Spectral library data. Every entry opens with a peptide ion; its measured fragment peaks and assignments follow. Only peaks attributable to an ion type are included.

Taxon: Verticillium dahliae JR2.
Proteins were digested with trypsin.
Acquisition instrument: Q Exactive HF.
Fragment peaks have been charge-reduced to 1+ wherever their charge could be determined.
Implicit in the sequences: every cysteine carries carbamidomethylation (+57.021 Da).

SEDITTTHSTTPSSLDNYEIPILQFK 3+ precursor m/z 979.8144
mz=211.144 int=5 internal-IP | mz=217.082 int=5 b2+ | mz=294.181 int=12 y2+ |
mz=324.228 int=5 internal-IPI | mz=332.109 int=18 b3+ | mz=343.161 int=11 internal-LDN |
mz=404.229 int=5 y3-H2O+ | mz=405.213 int=6 y3-NH3+ | mz=422.242 int=10 y3+ |
mz=452.286 int=11 internal-PILQ | mz=500.233 int=13 internal-PSSLD | mz=535.324 int=17 y4+ |
mz=614.277 int=7 internal-PSSLDN | mz=745.462 int=100 y6+ | mz=858.550 int=22 y7+ |
mz=885.397 int=7 b8+ | mz=969.574 int=3 y8-H2O+ | mz=972.427 int=5 b9+ |
mz=987.589 int=29 y8+ | mz=1055.462 int=5 b10-H2O+ | mz=1073.473 int=6 b10+ |
mz=1150.654 int=11 y9+ | mz=1156.512 int=19 b11-H2O+ | mz=1174.520 int=25 b11+ |
mz=1264.706 int=7 y10+ | mz=1379.733 int=5 y11+ | mz=1427.623 int=4 b14-H2O+ |
mz=1673.738 int=5 b16+
Estimated probability: 99%

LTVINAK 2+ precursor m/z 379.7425
mz=72.081 int=32 imm. V | mz=74.061 int=2 imm. T | mz=84.081 int=10 imm. K-NH3 |
mz=86.097 int=100 imm. L/I | mz=129.102 int=14 y1-H2O+ | mz=130.087 int=3 y1-NH3+ |
mz=147.113 int=8 y1+ | mz=185.165 int=7 internal-VI-CO | mz=187.144 int=30 a2+ |
mz=197.129 int=7 b2-H2O+ | mz=200.139 int=2 y2-H2O+ | mz=201.123 int=10 y2-NH3+ |
mz=213.161 int=2 internal-VI | mz=215.139 int=14 b2+ | mz=218.150 int=11 y2+ |
mz=228.134 int=5 internal-IN | mz=296.198 int=2 b3-H2O+ | mz=299.170 int=2 internal-INA |
mz=314.209 int=2 b3+ | mz=315.167 int=7 y3-NH3+ | mz=327.203 int=6 internal-VIN |
mz=332.192 int=25 y3+ | mz=398.241 int=2 internal-VINA | mz=428.251 int=2 y4-NH3+ |
mz=445.277 int=28 y4+ | mz=544.347 int=36 y5+ | mz=645.392 int=23 y6+
Estimated probability: 99%

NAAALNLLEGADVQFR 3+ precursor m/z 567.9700
mz=120.081 int=12 imm. F | mz=158.092 int=27 a2+ | mz=175.119 int=18 y1+ |
mz=186.087 int=22 b2+ | mz=187.071 int=2 internal-EG | mz=200.140 int=5 internal-LN-CO |
mz=215.139 int=6 internal-LE-CO | mz=228.134 int=13 internal-LN | mz=240.098 int=4 b3-NH3+ |
mz=243.134 int=7 internal-LE | mz=244.094 int=5 internal-GAD | mz=257.125 int=18 b3+ |
mz=299.171 int=9 internal-ALN | mz=311.134 int=4 b4-NH3+ | mz=322.187 int=16 y2+ |
mz=328.161 int=20 b4+ | mz=341.219 int=5 internal-LNL | mz=343.161 int=6 internal-DVQ |
mz=370.208 int=6 internal-AALN | mz=412.255 int=7 internal-ALNL | mz=424.217 int=7 b5-NH3+ |
mz=433.220 int=5 y3-NH3+ | mz=441.245 int=9 b5+ | mz=450.248 int=27 y3+ |
mz=538.264 int=15 b6-NH3+ | mz=549.315 int=58 y4+ | mz=555.289 int=31 b6+ |
mz=651.345 int=21 b7-NH3+ | mz=664.342 int=35 y5+ | mz=668.374 int=35 b7+ |
mz=735.379 int=14 y6+ | mz=792.401 int=100 y7+ | mz=903.436 int=19 y8-H2O+ |
mz=921.444 int=91 y8+ | mz=1034.526 int=18 y9+
Estimated probability: 99%